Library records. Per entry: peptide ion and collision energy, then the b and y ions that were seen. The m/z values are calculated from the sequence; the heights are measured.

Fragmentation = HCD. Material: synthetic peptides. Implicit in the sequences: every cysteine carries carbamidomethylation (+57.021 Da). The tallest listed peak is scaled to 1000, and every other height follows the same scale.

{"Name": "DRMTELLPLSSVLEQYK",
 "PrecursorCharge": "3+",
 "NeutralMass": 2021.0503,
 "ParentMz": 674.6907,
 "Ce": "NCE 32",
 "msms": [[859.434, 1000, "b(7)"], [746.350, 685, "b(6)"], [953.494, 451, "y(8)"], [633.266, 348, "b(5)"], [680.361, 309, "y(5)"], [582.319, 250, "y(10)++"], [1163.631, 228, "y(10)"], [866.462, 170, "y(7)"], [567.277, 157, "y(4)"], [1066.578, 119, "y(9)"], [779.430, 100, "y(6)"], [478.747, 92, "b(8)++"], [310.176, 85, "y(2)"], [438.235, 78, "y(3)"], [430.221, 70, "b(7)++"], [147.113, 59, "y(1)"], [1069.571, 37, "b(9)"], [373.679, 29, "b(6)++"], [638.861, 13, "y(11)++"], [535.289, 13, "b(9)++"], [1243.635, 13, "b(11)"], [272.135, 11, "b(2)"], [956.487, 11, "b(8)"], [504.223, 10, "b(4)"], [1156.603, 9, "b(10)"], [317.137, 8, "b(5)++"], [403.176, 8, "b(3)"], [578.805, 7, "b(10)++"], [390.219, 7, "y(6)++"], [1342.703, 6, "b(12)"], [938.480, 5, "b(16)++"], [202.092, 4, "b(3)++"], [1276.715, 4, "y(11)"]]}

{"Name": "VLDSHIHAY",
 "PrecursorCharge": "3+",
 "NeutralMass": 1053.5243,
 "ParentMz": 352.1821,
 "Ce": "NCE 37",
 "msms": [[182.081, 1000, "y(1)"], [390.177, 844, "y(3)"], [253.118, 257, "y(2)"], [503.261, 151, "y(4)"], [320.664, 130, "y(5)++"], [364.180, 72, "y(6)++"], [640.320, 52, "y(5)"], [727.352, 36, "y(6)"], [842.379, 35, "y(7)"], [421.693, 27, "y(7)++"], [213.160, 27, "b(2)"], [552.278, 13, "b(5)"], [328.187, 7, "b(3)"]]}

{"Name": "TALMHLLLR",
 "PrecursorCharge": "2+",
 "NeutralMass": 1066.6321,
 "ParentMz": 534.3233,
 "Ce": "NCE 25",
 "msms": [[448.281, 1000, "y(7)++"], [651.430, 845, "y(5)"], [782.471, 580, "y(6)"], [286.176, 572, "b(3)"], [173.092, 425, "b(2)"], [514.371, 407, "y(4)"], [391.739, 338, "y(6)++"], [895.555, 286, "y(7)"], [326.219, 270, "y(5)++"], [483.799, 240, "y(8)++"], [175.119, 200, "y(1)"], [401.287, 184, "y(3)"], [554.276, 168, "b(5)"], [288.203, 155, "y(2)"], [667.360, 133, "b(6)"], [417.217, 90, "b(4)"], [780.444, 76, "b(7)"], [893.528, 63, "b(8)"]]}